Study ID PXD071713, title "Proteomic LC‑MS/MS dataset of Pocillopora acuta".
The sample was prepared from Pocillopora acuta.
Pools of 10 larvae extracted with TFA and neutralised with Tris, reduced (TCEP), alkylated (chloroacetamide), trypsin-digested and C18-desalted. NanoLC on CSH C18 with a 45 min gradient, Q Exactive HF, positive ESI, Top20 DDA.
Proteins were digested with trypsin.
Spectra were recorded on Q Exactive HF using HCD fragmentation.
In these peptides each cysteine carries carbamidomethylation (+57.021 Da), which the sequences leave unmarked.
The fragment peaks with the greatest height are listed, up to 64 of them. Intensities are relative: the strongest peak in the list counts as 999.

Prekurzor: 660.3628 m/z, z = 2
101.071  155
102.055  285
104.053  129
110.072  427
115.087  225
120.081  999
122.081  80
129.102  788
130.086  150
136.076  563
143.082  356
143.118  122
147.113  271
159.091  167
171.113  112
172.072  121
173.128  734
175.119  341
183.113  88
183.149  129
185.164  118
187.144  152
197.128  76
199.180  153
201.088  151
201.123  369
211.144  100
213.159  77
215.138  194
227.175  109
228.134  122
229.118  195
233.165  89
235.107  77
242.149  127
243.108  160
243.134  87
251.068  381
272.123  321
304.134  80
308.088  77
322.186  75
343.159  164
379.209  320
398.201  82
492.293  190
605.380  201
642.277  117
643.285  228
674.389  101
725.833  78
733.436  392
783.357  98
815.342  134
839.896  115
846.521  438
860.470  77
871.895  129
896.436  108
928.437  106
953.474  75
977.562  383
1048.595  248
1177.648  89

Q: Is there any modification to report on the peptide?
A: No reportable modification.

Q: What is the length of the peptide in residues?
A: 12 residues long.

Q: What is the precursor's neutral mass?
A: 1318.711 Da, which is the difference m/z − 1.00728 multiplied by 2.

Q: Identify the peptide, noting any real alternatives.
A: AAEAMLQLIGFR
Est. probability: 0.99

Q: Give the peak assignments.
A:
ion	m/z
y1 +R	175.119
y2 +F	322.186
y3 +G	379.209
y4 +I	492.293
y5 +L	605.380
y6 +Q	733.436
y7 +L	846.521
y8 +M	977.562
y9 +A	1048.595
y10 +E	1177.648
b2 +AA	143.082
b3 +E	272.123
b4 +A	343.159
a2	115.087
Imm-Q	101.071
Imm-E	102.055
Imm-M	104.053
Imm-F	120.081

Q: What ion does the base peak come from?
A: Identity of m/z 120.081: Imm-F - the immonium ion of phenylalanine.